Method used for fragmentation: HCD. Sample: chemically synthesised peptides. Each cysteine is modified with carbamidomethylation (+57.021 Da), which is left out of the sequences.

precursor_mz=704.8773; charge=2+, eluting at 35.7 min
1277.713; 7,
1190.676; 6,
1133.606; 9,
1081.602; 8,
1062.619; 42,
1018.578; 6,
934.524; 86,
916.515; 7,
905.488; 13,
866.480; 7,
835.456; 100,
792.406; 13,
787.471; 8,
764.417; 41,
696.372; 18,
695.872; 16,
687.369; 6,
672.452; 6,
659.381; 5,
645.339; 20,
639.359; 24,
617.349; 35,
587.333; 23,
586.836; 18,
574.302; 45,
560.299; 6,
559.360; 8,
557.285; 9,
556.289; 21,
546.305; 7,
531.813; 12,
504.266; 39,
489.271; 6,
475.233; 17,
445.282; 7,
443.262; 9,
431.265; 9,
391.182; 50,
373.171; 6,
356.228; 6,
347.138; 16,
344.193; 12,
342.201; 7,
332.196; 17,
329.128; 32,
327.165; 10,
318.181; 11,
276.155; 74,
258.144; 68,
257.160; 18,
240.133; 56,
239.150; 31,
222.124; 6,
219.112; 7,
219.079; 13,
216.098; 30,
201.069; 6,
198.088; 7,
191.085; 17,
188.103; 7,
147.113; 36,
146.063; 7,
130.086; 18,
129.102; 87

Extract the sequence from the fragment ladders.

The uncharged mass of the precursor at m/z 704.8773 (2+) is 1407.740 Da.

Starting from water plus a proton (19.018), the y series reads from the C-terminus:
y1 147.113: +128.095 = K
y2 276.155: +129.042 = E
y3 391.182: +115.027 = D
y4 504.266: +113.084 = L/I
y5 617.349: +113.083 = L/I
y6 764.417: +147.068 = F
y7 835.456: +71.039 = A
y8 934.524: +99.068 = V
y9 1062.619: +128.095 = K
y10 1190.676: +128.057 = Q
y11 1277.713: +87.037 = S
How far from the last y ion to MH+? 131.03 = M

Start at 1.007 (a proton) and follow the b series from the N-terminus:
b2 219.079: +218.072 = a mass that would fit A + M(+15.99), or M + S
b3 347.138: +128.059 = Q
b4 475.233: +128.095 = K
b5 574.302: +99.069 = V
b6 645.339: +71.037 = A
b7 792.406: +147.067 = F
b8 905.488: +113.082 = L/I
b9 1018.578: +113.090 = L/I
b10 1133.606: +115.028 = D
Step from the final b ion to the whole peptide (MH+ - H2O): 257.13 = a mass that would fit A + W, or E + K, or R + T

The matched peptide reads MSQKVAFLLDEK and has a calculated mass of 1407.743 Da. The steps do not tell L from I, so the letters chosen there are not shown by the ladders.

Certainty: 0.99
Fragment matches: y7 = 835.456, y1-H2O = 129.102, y8 = 934.524, y2 = 276.155, y2-H2O = 258.144, y3 = 391.182, b5 = 574.302, y9 = 1062.619, y6 = 764.417, y4 = 504.266, y1 = 147.113, y5 = 617.349, b3-H2O = 329.128, int. SQ = 216.098, y11^2 = 639.359, y10-NH3^2 = 587.333, b5-H2O = 556.289, b6 = 645.339, int. QK = 257.160, y1-NH3 = 130.086, y10-H2O^2 = 586.836, precursor-H2O^2 isotope = 696.372, a2 = 191.085, b4 = 475.233, int. AFL = 332.196, precursor-H2O^2 = 695.872, b3 = 347.138, b7 = 792.406, b2 = 219.079, b8 = 905.488, y9^2 = 531.813, int. SQK = 344.193, int. VAF = 318.181, int. SQKV = 443.262, int. VAFL = 431.265, b10 = 1133.606, int. SQ-CO = 188.103, a5 = 546.305, int. LLD = 342.201, y8-H2O = 916.515, int. AF = 219.112, int. AFLL = 445.282, int. SQ-H2O = 198.088, y11 = 1277.713, b2-H2O = 201.069, y3-H2O = 373.171, int. FLLD = 489.271, b9 = 1018.578, y10 = 1190.676, int. QKV = 356.228